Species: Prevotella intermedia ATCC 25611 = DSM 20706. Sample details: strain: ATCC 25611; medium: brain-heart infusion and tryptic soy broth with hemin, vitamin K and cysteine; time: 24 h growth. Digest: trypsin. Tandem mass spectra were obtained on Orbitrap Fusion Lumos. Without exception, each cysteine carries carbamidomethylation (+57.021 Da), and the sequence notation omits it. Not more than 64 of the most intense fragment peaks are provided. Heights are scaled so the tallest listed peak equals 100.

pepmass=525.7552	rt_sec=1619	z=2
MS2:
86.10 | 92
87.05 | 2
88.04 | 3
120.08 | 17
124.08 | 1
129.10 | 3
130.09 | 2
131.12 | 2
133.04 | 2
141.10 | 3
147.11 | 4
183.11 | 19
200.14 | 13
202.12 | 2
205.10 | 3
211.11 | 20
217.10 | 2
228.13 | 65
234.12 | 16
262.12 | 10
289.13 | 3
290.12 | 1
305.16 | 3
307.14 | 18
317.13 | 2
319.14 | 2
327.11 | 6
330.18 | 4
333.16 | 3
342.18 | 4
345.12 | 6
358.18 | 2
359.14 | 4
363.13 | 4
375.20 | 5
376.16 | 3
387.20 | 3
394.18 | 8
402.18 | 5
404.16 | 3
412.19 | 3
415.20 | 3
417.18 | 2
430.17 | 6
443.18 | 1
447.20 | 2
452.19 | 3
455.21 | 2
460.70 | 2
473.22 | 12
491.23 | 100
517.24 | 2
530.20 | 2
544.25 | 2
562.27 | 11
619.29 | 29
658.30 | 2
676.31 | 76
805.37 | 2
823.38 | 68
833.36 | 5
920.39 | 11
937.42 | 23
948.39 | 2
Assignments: y1 147.11, y2 307.14, y3 394.18, y4 491.23, y5 562.27, y6 619.29, y7 676.31, y8 823.38, y8++ 412.19, y9 937.42, b2 228.13, b3 375.20, y1-H2O 129.10, y1-NH3 130.09, y2-H2O 289.13, y2-NH3 290.12, y3-H2O 376.16, y4-H2O 473.22, y5-H2O 544.25, y7-H2O 658.30, y8-H2O 805.37, y9-NH3 920.39, y9-NH3++ 460.70, b2-NH3 211.11, b3-NH3 358.18, b4-NH3 415.20, a2 200.14, p-NH3++ 517.24, internal FG 205.10, internal NF-CO 234.12, internal NF 262.12, internal NFG 319.14, internal PSC-H2O 327.11, internal FGGA 333.16, internal PSC 345.12, imm(L/I) 86.10, imm(N) 87.05, imm(F) 120.08, imm(C(cam)) 133.04
Sequence: INFGGAPSCK (confidence 99%)
Elemental formula: C45H71N13O14S | Precursor error: -0.5 ppm | Backbone bonds with an ion: 9 of 9 | Residues whose order the peaks leave open: none